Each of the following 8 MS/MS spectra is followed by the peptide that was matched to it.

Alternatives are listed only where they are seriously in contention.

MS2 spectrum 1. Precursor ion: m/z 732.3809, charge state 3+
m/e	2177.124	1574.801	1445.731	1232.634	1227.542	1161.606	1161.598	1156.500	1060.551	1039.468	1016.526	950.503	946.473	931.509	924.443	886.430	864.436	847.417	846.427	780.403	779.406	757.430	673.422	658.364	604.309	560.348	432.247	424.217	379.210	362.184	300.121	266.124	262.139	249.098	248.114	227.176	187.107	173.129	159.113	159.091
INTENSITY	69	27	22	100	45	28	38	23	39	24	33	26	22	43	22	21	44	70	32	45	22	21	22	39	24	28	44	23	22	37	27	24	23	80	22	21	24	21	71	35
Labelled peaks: y2 +DK (262.139) | y4 +GL (432.247) | y6 +LK (673.422) | y8 +EE (931.509) | y9 +E (1060.551) | y10 +T (1161.598) | y11 +A (1232.634) | y14 +WGV (1574.801) | b2 +QH (266.124) | b3 +I (379.210) | b7 (864.436) | b2-H2O (248.114) | b2-NH3 (249.098) | b3-NH3 (362.184) | b5-NH3 (604.309) | b7-H2O (846.427) | b7-NH3 (847.417) | b8-NH3 (946.473) | b9-H2O (1016.526) | internal-IL (227.176) | immonium W (159.091)
Top hit: QHILEWGVATEEELKGLDK (0.99)
Measured neutral mass: 2194.121 Da

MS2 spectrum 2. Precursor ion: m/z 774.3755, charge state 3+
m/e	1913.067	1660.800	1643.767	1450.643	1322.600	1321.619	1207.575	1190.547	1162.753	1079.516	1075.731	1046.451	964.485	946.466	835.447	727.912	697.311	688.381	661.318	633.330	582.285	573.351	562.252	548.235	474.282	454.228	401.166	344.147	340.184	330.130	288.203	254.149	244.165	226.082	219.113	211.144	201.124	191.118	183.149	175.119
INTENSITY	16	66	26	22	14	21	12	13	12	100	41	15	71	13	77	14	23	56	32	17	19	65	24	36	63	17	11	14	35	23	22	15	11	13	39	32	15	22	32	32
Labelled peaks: y1 +R (175.119) | y2 +L (288.203) | y3 +W (474.282) | y4 +V (573.351) | y5 +D (688.381) | y6 +F (835.447) | y7 +E (964.485) | y8 +D (1079.516) | y9 +Q (1207.575) | y10 +N (1321.619) | y13 +PLE (1660.800) | b2 +FA (219.113) | b5 +VDD (548.235) | b6 +I (661.318) | y9-NH3 (1190.547) | y13-NH3 (1643.767) | a2 (191.118) | internal-IP-CO (183.149) | internal-IP (211.144) | internal-VDD (330.130) | internal-PLE (340.184) | internal-DDI (344.147) | internal-AVDD (401.166) | internal-PLEN (454.228) | internal-PLENQ (582.285) | internal-PLENQD (697.311)
Top hit: FAVDDIPLENQDEFDVWLR (0.99)
Measured neutral mass: 2320.105 Da

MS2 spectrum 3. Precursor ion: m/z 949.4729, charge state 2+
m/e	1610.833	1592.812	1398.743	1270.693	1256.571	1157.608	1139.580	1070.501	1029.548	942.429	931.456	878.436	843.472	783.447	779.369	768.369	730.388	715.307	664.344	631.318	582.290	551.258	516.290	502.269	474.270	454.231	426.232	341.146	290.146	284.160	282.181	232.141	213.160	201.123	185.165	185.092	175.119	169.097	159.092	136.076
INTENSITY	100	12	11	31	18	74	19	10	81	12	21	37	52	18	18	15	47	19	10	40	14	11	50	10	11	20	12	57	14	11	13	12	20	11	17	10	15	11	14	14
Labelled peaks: y1 +R (175.119) | y2 +G (232.141) | y5 +GQV (516.290) | y6 +D (631.318) | y7 +V (730.388) | y8 +L (843.472) | y9 +W (1029.548) | y10 +Q (1157.608) | y11 +I (1270.693) | y12 +Q (1398.743) | y14 +PD (1610.833) | y14-H2O (1592.812) | internal-LV-CO (185.165) | internal-LV (213.160) | internal-PDQ (341.146) | internal-PDQI (454.231) | internal-PDQIQ (582.290) | internal-PDQIQW (768.369) | immonium W (159.092)
Top hit: WTPDQIQWLVDGQVGR (0.90)
Measured neutral mass: 1896.931 Da

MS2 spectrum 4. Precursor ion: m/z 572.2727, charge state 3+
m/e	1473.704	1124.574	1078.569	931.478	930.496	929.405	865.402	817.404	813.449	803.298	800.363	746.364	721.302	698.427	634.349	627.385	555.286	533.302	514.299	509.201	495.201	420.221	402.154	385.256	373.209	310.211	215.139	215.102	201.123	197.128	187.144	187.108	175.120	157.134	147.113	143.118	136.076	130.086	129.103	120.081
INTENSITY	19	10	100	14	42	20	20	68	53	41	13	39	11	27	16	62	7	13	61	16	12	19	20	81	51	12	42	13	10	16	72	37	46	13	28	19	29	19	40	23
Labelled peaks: y1 +R (175.120) | y3 +PL (385.256) | y4 +E (514.299) | y5 +L (627.385) | y6 +A (698.427) | y7 +D (813.449) | b8 (803.298) | b8²⁺ (402.154) | b10²⁺ +VD (509.201)
Top hit: AM[Oxidation]HSSTGDVDALEPLR (0.90)
Measured neutral mass: 1713.796 Da

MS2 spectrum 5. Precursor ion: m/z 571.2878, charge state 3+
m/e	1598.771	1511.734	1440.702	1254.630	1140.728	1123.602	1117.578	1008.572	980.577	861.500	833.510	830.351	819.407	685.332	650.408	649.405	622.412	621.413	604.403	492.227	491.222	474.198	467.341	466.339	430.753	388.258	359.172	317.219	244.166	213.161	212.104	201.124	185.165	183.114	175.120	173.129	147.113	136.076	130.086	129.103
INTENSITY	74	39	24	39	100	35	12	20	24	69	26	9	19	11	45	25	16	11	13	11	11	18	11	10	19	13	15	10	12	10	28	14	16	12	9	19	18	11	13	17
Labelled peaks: y1 +K (147.113) | y3 +GL (317.219) | y4 +A (388.258) | y10 (1117.578) | y11 +H (1254.630) | y12²⁺ +D (685.332) | y13 +A (1440.702) | y14 +A (1511.734) | y15 +S (1598.771) | b2 +LS (201.124) | y1-H2O (129.103) | y1-NH3 (130.086) | b2-H2O (183.114) | a2 (173.129) | a3 (244.166)
Top hit: LSAADHDEDKEIAGLK (0.99)
Measured neutral mass: 1710.842 Da

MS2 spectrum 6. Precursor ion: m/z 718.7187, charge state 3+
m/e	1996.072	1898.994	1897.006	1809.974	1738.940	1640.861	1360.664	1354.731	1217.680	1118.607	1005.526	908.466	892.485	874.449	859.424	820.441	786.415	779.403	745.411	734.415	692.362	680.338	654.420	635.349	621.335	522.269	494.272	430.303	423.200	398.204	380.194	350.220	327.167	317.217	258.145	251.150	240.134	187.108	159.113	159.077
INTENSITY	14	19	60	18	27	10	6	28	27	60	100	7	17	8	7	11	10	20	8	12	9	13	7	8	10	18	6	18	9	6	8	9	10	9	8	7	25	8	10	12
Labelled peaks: y3 +GLK (317.217) | y3²⁺ (159.113) | y4 +L (430.303) | y7 +AED (745.411) | y8 +Y (908.466) | y9 +P (1005.526) | y10 +L (1118.607) | y11 +V (1217.680) | y12 +H (1354.731) | y13²⁺ +L (734.415) | y15²⁺ +GD (820.441) | y16 +V (1738.940) | y17 +A (1809.974) | y18 +S (1897.006) | y19 +V (1996.072) | b2 +AS (159.077) | b3 +V (258.145) | b3-H2O (240.134) | b4-H2O (327.167) | b5-H2O (398.204) | internal-SV (187.108) | internal-LH (251.150) | internal-LHV (350.220) | internal-GDLH (423.200)
Top hit: ASVSAVGDLHVLPYAEDLGLK (0.99)
Measured neutral mass: 2153.134 Da

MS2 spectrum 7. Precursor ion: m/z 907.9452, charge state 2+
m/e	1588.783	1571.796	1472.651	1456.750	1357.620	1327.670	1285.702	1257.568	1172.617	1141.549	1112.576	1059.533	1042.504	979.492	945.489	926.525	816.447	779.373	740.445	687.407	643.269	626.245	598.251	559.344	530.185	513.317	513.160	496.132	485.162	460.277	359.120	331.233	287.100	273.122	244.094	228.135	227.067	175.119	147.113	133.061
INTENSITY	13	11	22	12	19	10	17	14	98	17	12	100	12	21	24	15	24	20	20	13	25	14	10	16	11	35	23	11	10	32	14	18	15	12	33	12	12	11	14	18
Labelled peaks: y1 +K (147.113) | y3 +AL (331.233) | y4 +E (460.277) | y5 +V (559.344) | y6 +Q (687.407) | y7 +E (816.447) | y8 +E (945.489) | y9 +N (1059.533) | y10 +L (1172.617) | y11 +L (1285.702) | y14 +DGN (1571.796) | b2 +DQ (244.094) | b3 +D (359.120) | b5 +GN (530.185) | b6 +L (643.269) | y9-NH3 (1042.504) | b2-NH3 (227.067) | b5-NH3 (513.160) | b6-NH3 (626.245) | internal-NL (228.135) | internal-DGN (287.100)
Top hit: DQDGNLLNEEQVEALK (0.99)
Measured neutral mass: 1813.876 Da

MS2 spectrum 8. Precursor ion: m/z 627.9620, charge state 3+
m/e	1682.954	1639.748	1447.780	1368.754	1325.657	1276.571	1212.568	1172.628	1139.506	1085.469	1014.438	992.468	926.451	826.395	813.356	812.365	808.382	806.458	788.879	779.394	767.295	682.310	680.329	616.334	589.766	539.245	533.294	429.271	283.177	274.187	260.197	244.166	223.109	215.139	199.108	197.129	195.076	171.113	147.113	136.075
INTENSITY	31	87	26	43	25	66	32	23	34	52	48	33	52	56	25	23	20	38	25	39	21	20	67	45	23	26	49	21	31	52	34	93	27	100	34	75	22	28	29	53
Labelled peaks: y1 +K (147.113) | y2 +L (260.197) | y5 +SGE (533.294) | y6 +M[Oxidation] (680.329) | y7 +V (779.394) | y10 +C[Carbamidomethyl]EA (1139.506) | y11 +H (1276.571) | y14 +SYL (1639.748) | y6-CH4SO (616.334) | y11-CH4SO (1212.568) | y12-CH4SO (1325.657) | b8-H2O (1014.438) | b9-H2O (1085.469) | a2 (215.139) | internal-AV (171.113) | immonium Y (136.075)
Top hit: EISYLHC[Carbamidomethyl]EAVM[Oxidation]SGELK (0.99)
Measured neutral mass: 1880.864 Da

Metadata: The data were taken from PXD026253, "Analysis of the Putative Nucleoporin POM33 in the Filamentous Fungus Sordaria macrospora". organism=Sordaria macrospora. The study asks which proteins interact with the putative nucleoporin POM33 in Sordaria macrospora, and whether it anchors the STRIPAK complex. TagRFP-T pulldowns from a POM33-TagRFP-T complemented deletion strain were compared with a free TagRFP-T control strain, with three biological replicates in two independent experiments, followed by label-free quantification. The proteins underwent trypsin digestion. Spectrometer: Q Exactive HF. The software merged each recognised isotope cluster into one peak at charge 1.